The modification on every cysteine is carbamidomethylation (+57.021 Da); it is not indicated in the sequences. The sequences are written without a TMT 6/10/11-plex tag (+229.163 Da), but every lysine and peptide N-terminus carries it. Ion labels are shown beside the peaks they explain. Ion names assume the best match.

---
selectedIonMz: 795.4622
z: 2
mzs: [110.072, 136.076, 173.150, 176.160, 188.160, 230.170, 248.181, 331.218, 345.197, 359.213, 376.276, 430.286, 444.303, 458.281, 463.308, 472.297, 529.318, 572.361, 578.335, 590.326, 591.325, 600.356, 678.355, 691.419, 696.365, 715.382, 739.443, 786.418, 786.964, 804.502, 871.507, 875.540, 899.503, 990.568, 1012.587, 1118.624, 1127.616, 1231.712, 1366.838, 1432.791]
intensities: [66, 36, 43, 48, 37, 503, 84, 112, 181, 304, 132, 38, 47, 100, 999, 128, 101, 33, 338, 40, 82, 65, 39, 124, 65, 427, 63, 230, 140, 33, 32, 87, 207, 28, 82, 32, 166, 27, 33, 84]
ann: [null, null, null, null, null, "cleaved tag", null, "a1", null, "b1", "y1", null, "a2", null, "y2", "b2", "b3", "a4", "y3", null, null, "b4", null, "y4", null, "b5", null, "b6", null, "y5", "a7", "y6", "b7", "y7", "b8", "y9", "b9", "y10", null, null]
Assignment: ELGADAIIN(deam)SK (secure, 99%)
Monoisotopic mass: 1588.9078 Da
Error: +1.3 ppm
Intensity explained: 78%
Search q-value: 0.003
Organism: Staphylococcus aureus
Order not shown by the fragments: none

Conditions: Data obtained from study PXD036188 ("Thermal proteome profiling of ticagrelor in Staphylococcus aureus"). The sample was taken from Staphylococcus aureus. Two-dimensional thermal proteome profiling (temperature and ticagrelor concentration) was used to find proteins whose stability or abundance changes when Staphylococcus aureus lysate or live cells are exposed to the antiplatelet drug ticagrelor. This was part of a study of drug combinations in Gram-positive bacteria, where ticagrelor synergised with cationic antibiotics. Sample details: tmt mix: ticagrelor doses and temperatures (2D thermal proteome profiling). Proteolytic enzyme: trypsin. Analysis was carried out on Q Exactive.